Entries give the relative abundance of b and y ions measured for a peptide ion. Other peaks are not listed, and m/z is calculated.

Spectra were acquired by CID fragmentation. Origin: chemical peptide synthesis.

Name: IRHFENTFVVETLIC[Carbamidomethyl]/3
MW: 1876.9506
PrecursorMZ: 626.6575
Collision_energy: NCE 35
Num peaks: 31
179.048 2 y1
204.129 1 b3^2+
270.192 1 b2
277.664 1 b4^2+
292.133 6 y2
342.185 1 b5^2+
399.206 1 b6^2+
405.217 1 y3
407.251 1 b3
449.730 1 b7^2+
506.264 1 y4
554.320 1 b4
572.799 8 b9^2+
635.307 1 y5
683.362 1 b5
686.854 2 b11^2+
734.375 2 y6
737.378 6 b12^2+
793.920 15 b13^2+
797.405 1 b6
804.890 1 y13^2+
833.444 1 y7
850.462 100 b14^2+
882.941 1 y14^2+
898.453 1 b7
980.512 1 y8
1045.521 1 b8
1081.560 1 y9
1144.590 1 b9
1195.603 1 y10
1243.658 1 b10

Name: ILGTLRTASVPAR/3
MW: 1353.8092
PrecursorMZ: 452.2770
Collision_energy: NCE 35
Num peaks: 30
172.108 1 y3^2+
175.119 1 y1
221.642 1 y4^2+
227.175 11 b2
246.156 1 y2
265.158 1 y5^2+
284.197 1 b3
300.677 1 y6^2+
327.719 1 b6^2+
343.209 3 y3
351.201 1 y7^2+
378.242 1 b7^2+
385.245 1 b4
413.761 2 b8^2+
429.251 1 y8^2+
457.277 1 b9^2+
485.793 2 y9^2+
498.329 1 b5
506.811 1 b10^2+
529.309 3 y5
536.317 1 y10^2+
564.828 100 y11^2+
600.346 1 y6
621.370 10 y12^2+
654.430 1 b6
701.394 1 y7
755.477 1 b7
826.515 1 b8
913.547 1 b9
1012.615 1 b10

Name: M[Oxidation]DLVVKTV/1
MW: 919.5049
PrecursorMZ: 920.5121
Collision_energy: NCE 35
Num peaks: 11
263.070 3 b2
347.229 12 y3
376.154 36 b3
446.297 15 y4
475.222 47 b4
545.366 4 y5
574.291 51 b5
658.450 21 y6
702.385 13 b6
773.477 1 y7
803.433 100 b7

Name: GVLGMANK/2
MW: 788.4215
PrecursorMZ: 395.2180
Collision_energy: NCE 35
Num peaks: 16
147.113 1 y1
157.097 26 b2
232.120 1 y4^2+
261.156 3 y2
270.181 25 b3
317.173 66 y6^2+
327.203 6 b4
332.193 10 y3
366.707 44 y7^2+
458.243 10 b5
463.233 9 y4
520.255 69 y5
529.280 4 b6
633.339 100 y6
643.323 2 b7
732.407 1 y7

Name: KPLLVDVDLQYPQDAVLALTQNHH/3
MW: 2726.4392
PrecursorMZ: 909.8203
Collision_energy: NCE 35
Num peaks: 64
268.122 1 y4^2+
276.199 1 b5^2+
293.136 3 y2
339.239 3 b3
375.188 2 y6^2+
383.247 3 b7^2+
407.179 9 y3
452.323 6 b4
467.249 9 y8^2+
497.303 3 b9^2+
516.783 3 y9^2+
535.237 10 y4
551.392 14 b5
552.301 9 y10^2+
561.332 4 b10^2+
609.815 6 y11^2+
636.285 65 y5
666.419 17 b6
673.844 3 y12^2+
691.390 4 b12^2+
722.371 72 y13^2+
749.369 62 y6
755.419 8 b13^2+
765.487 21 b7
803.902 41 y14^2+
812.933 9 b14^2+
820.406 100 y7
848.451 26 b15^2+
867.932 12 y15^2+
880.514 30 b8
897.985 25 b16^2+
924.474 15 y16^2+
933.490 89 y8
954.527 16 b17^2+
981.987 15 y17^2+
990.046 12 b18^2+
993.598 23 b9
1031.521 21 y18^2+
1032.558 45 y9
1046.588 17 b19^2+
1089.035 12 y19^2+
1103.596 23 y10
1121.656 51 b10
1138.569 19 y20^2+
1195.111 19 y21^2+
1218.163 2 b22^2+
1218.623 18 y11
1251.653 17 y22^2+
1284.720 86 b11
1286.692 36 b23^2+
1300.179 8 y23^2+
1346.681 4 y12
1381.773 3 b12
1443.734 36 y13
1509.831 2 b13
1606.797 5 y14
1624.858 2 b14
1695.895 2 b15
1734.856 1 y15
1794.964 3 b16
1847.940 1 y16
1908.048 1 b17
1962.967 1 y17
1979.085 1 b18

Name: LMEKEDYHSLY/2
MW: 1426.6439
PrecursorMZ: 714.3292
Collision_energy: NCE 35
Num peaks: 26
245.132 9 b2
295.165 7 y2
316.160 1 b5^2+
374.174 14 b3
382.197 6 y3
399.177 1 y6^2+
455.205 2 b7^2+
502.269 14 b4
519.256 23 y4
523.734 34 b8^2+
567.250 100 b9^2+
592.267 26 y9^2+
623.792 90 b10^2+
631.312 11 b5
657.787 29 y10^2+
682.320 51 y5
746.339 58 b6
797.346 11 y6
909.402 21 b7
926.389 15 y7
1046.461 45 b8
1054.484 19 y8
1133.493 20 b9
1183.527 26 y9
1246.577 4 b10
1314.567 2 y10

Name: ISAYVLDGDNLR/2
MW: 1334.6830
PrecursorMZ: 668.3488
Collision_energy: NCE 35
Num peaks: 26
201.123 1 b2
272.160 2 b3
288.203 3 y2
345.164 1 y6^2+
401.706 1 y7^2+
402.246 5 y3
435.224 7 b4
451.241 1 y8^2+
517.273 8 y4
532.772 3 y9^2+
534.292 29 b5
568.291 9 y10^2+
574.294 36 y5
611.807 3 y11^2+
647.376 17 b6
689.321 62 y6
762.403 16 b7
802.405 100 y7
819.425 2 b8
901.474 45 y8
934.452 3 b9
1048.495 2 b10
1064.537 14 y9
1135.574 10 y10
1161.579 4 b11
1222.606 3 y11

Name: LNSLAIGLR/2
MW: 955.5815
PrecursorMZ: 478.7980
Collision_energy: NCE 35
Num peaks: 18
175.119 6 y1
228.134 39 b2
265.176 1 y5^2+
288.203 8 y2
315.166 14 b3
345.224 63 y3
365.235 4 y7^2+
422.256 3 y8^2+
428.250 11 b4
458.309 46 y4
499.287 12 b5
529.346 79 y5
612.372 19 b6
642.430 26 y6
669.393 3 b7
729.462 100 y7
782.477 5 b8
843.505 8 y8

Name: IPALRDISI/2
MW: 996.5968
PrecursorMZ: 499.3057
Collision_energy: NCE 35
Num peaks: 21
211.144 3 b2
219.134 5 y2
276.187 1 b5^2+
282.181 2 b3
302.177 1 y5^2+
332.218 1 y3
333.700 3 b6^2+
390.242 3 b7^2+
394.237 1 y7^2+
395.265 1 b4
433.758 9 b8^2+
442.764 100 y8^2+
447.245 1 y4
551.366 1 b5
603.346 3 y5
666.393 3 b6
716.430 3 y6
779.477 9 b7
787.467 15 y7
866.509 5 b8
884.520 9 y8

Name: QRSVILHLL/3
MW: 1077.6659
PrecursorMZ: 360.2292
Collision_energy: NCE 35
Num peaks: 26
132.102 3 y1
143.087 1 b2^2+
186.603 1 b3^2+
191.626 1 y3^2+
236.137 12 b4^2+
245.186 8 y2
248.168 4 y4^2+
285.167 2 b2
292.679 19 b5^2+
304.710 37 y5^2+
349.221 1 b6^2+
354.244 100 y6^2+
372.199 4 b3
382.245 6 y3
397.760 1 y7^2+
417.751 11 b7^2+
471.267 42 b4
474.293 19 b8^2+
475.811 4 y8^2+
495.329 71 y4
584.352 3 b5
608.413 21 y5
697.436 1 b6
707.481 1 y6
794.513 1 y7
834.494 1 b7

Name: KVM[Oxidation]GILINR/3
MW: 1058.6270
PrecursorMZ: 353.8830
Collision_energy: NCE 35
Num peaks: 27
114.589 1 b2^2+
145.085 1 y2^2+
175.119 2 y1
188.107 1 b3^2+
201.627 23 y3^2+
216.617 1 b4^2+
228.171 1 b2
258.169 51 y4^2+
273.159 35 b5^2+
289.162 40 y2
314.711 1 y5^2+
329.701 44 b6^2+
343.221 1 y6^2+
375.206 2 b3
386.243 15 b7^2+
402.246 100 y3
416.739 1 y7^2+
432.228 8 b4
443.265 1 b8^2+
466.273 1 y8^2+
515.330 67 y4
545.312 67 b5
628.414 1 y5
658.396 23 b6
685.436 1 y6
771.480 1 b7
832.471 1 y7

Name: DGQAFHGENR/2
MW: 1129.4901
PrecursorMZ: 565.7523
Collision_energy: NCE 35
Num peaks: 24
173.056 1 b2
175.119 17 y1
289.162 14 y2
301.114 11 b3
357.154 5 b7^2+
372.151 19 b4
380.180 2 y6^2+
415.699 15 y7^2+
418.204 10 y3
421.675 6 b8^2+
475.226 48 y4
478.696 9 b9^2+
479.728 16 y8^2+
508.239 100 y9^2+
519.220 20 b5
612.285 48 y5
656.279 19 b6
713.300 7 b7
759.353 40 y6
830.390 22 y7
842.343 23 b8
956.386 23 b9
958.449 5 y8
1015.470 3 y9